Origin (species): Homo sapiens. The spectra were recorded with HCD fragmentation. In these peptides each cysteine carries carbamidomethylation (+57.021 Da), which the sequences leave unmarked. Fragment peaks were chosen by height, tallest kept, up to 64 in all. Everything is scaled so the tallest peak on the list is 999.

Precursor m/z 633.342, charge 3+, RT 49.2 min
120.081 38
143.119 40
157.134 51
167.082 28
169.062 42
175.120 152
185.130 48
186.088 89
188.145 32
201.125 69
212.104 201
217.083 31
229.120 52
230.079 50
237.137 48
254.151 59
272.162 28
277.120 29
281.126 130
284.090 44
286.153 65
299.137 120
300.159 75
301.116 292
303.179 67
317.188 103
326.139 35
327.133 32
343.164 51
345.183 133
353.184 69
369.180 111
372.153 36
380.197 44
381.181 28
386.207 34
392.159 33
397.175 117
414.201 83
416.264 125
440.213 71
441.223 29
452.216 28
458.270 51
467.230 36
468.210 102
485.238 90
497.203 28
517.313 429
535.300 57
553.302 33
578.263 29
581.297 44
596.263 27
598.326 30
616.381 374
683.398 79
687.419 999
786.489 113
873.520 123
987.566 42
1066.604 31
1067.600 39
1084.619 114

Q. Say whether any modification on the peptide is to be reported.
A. The answer is no.

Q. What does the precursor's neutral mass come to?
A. 1897.004 Da, calculated as (m/z − 1.00728) × 3.

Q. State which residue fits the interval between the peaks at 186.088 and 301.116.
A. Gap: 115.028 | Match: aspartate (D) | Residue mass: 115.027

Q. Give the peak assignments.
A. [(175.120, "y(1) +R"), (303.179, "y(2) +Q"), (416.264, "y(3) +L"), (517.313, "y(4) +T"), (616.381, "y(5) +V"), (687.419, "y(6) +A"), (786.489, "y(7) +V"), (873.520, "y(8) +S"), (987.566, "y(9) +N"), (1084.619, "y(10) +P"), (186.088, "b(2) +AN"), (301.116, "b(3) +D"), (414.201, "b(4) +L"), (485.238, "b(5) +A"), (598.326, "b(6) +I"), (286.153, "y(2)-NH3"), (1066.604, "y(10)-H2O"), (1067.600, "y(10)-NH3"), (169.062, "b(2)-NH3"), (284.090, "b(3)-NH3"), (397.175, "b(4)-NH3"), (467.230, "b(5)-H2O"), (468.210, "b(5)-NH3"), (581.297, "b(6)-NH3"), (386.207, "a(4)"), (157.134, "LA-CO internal"), (185.130, "LA internal"), (201.125, "IS internal"), (212.104, "PN internal"), (217.083, "SE internal"), (229.120, "DL internal"), (230.079, "ND internal"), (254.151, "AIS-H2O internal"), (272.162, "AIS internal"), (281.126, "PNS-H2O internal"), (299.137, "PNS internal"), (300.159, "DLA internal"), (343.164, "NDL internal")]

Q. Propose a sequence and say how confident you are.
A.
* ANDLAISEPNSVAVTLQR (0.99)

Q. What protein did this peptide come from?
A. Growth/differentiation factor 10 (GDF10, P55107), residues 248 to 265.

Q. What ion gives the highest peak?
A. Peak at m/z 687.419, assigned y(6): the last 6 residues (AVTLQR), charge 1+.

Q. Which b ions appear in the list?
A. b2, b3, b4, b5 and b6.